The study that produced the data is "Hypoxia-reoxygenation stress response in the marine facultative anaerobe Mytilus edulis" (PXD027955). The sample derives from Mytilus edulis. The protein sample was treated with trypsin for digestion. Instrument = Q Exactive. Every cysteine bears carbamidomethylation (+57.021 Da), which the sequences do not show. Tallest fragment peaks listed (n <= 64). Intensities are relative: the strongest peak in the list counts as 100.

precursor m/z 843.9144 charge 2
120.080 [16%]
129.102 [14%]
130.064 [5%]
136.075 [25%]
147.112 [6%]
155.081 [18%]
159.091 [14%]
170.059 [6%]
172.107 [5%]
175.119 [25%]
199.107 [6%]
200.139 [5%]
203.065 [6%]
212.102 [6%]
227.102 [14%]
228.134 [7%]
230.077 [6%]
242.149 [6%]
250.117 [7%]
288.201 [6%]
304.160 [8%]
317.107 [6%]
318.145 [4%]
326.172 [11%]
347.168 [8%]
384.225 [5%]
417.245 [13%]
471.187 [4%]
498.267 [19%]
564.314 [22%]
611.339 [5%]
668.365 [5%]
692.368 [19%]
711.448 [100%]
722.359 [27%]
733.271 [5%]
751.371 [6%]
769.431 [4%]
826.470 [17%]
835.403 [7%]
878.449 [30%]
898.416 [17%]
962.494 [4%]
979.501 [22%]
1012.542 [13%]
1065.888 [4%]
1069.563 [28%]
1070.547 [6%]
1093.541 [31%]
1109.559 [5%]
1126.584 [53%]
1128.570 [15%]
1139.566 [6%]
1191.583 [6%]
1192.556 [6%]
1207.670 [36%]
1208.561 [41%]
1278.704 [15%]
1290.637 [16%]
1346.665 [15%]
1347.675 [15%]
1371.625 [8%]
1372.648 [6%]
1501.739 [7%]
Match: WGPGYGGGEDPLNVLR (99%)
Formula: C76H111N21O23; Theoretical neutral mass: 1685.8162 Da; Cleavages seen: 9 of 15; Protein match: Diacylglycerol kinase (MEDL_54357, A0A8S3UFB3); Organism: Mytilus edulis
Fragment assignments:
120.080 [16%] ?
129.102 [14%] ?
130.064 [5%] ?
136.075 [25%] imm. Y
147.112 [6%] ?
155.081 [18%] ?
159.091 [14%] imm. W
170.059 [6%] ?
172.107 [5%] ?
175.119 [25%] y1
199.107 [6%] ?
200.139 [5%] ?
203.065 [6%] ?
212.102 [6%] int GPG
227.102 [14%] ?
228.134 [7%] ?
230.077 [6%] ?
242.149 [6%] ?
250.117 [7%] ?
288.201 [6%] y2
304.160 [8%] ?
317.107 [6%] ?
318.145 [4%] int PGY
326.172 [11%] int DPL
347.168 [8%] ?
384.225 [5%] ?
417.245 [13%] ?
471.187 [4%] ?
498.267 [19%] y9-NH3++
564.314 [22%] ?
611.339 [5%] ?
668.365 [5%] ?
692.368 [19%] ?
711.448 [100%] y6
722.359 [27%] y14++
733.271 [5%] ?
751.371 [6%] ?
769.431 [4%] ?
826.470 [17%] y7
835.403 [7%] p-NH3++
878.449 [30%] ?
898.416 [17%] ?
962.494 [4%] ?
979.501 [22%] ?
1012.542 [13%] y9
1065.888 [4%] ?
1069.563 [28%] y10
1070.547 [6%] ?
1093.541 [31%] ?
1109.559 [5%] y11-NH3
1126.584 [53%] y11
1128.570 [15%] ?
1139.566 [6%] ?
1191.583 [6%] ?
1192.556 [6%] ?
1207.670 [36%] ?
1208.561 [41%] ?
1278.704 [15%] ?
1290.637 [16%] ?
1346.665 [15%] y13
1347.675 [15%] y13 13C
1371.625 [8%] ?
1372.648 [6%] ?
1501.739 [7%] ?